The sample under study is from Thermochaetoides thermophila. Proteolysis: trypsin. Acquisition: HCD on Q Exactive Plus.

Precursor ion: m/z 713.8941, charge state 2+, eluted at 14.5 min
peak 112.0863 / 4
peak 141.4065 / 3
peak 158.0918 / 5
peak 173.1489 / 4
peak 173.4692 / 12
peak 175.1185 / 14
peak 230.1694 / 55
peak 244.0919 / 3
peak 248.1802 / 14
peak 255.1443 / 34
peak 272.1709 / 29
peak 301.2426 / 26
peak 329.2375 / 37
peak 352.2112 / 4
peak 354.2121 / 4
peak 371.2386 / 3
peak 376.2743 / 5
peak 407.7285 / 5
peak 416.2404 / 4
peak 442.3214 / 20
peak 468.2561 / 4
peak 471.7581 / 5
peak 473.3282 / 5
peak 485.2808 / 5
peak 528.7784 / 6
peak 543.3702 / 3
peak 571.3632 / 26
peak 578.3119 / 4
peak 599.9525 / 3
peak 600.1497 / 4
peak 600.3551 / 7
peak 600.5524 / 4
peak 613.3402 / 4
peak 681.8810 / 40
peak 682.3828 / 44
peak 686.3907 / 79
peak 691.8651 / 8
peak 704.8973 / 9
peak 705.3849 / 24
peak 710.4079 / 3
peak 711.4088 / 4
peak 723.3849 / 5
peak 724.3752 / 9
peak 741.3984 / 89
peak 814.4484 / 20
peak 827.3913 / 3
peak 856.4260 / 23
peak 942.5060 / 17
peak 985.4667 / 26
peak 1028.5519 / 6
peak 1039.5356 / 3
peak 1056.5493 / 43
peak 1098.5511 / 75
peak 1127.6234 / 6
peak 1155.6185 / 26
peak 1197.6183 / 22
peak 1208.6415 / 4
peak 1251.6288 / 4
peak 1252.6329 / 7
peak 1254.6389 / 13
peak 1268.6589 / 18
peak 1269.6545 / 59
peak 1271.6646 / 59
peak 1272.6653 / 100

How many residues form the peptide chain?
Residues: 10.

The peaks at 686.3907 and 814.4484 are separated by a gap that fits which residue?
The gap comes to 128.0577. The residue that fits is glutamine (Q), residue mass 128.0586.

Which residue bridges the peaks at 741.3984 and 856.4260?
The gap amounts to 115.0276; the matching residue is aspartate (D) at residue mass 115.0269.

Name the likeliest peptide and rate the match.
1. (tmt)-VLEDQQNVPR	almost certain, 99%

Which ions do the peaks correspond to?
imm(R-NH3) 112.0863; y1-NH3 158.0918; y1 175.1185; tag ion 230.1694; internal DQ 244.0919; y2-NH3 255.1443; y2 272.1709; a1 301.2426; b1 329.2375; y3-NH3 354.2121; y3 371.2386; b2 442.3214; y4-NH3 468.2561; y4 485.2808; a3 543.3702; b3 571.3632; y5 613.3402; b4 686.3907; prec-NH3^2+ 705.3849; y6-NH3 724.3752; y6 741.3984; b5 814.4484; y7 856.4260; b6 942.5060; y8 985.4667; a7 1028.5519; b7 1056.5493; y9 1098.5511; a8 1127.6234; b8 1155.6185

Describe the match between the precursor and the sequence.
-3.0 ppm, based on a calculated m/z of 713.8962.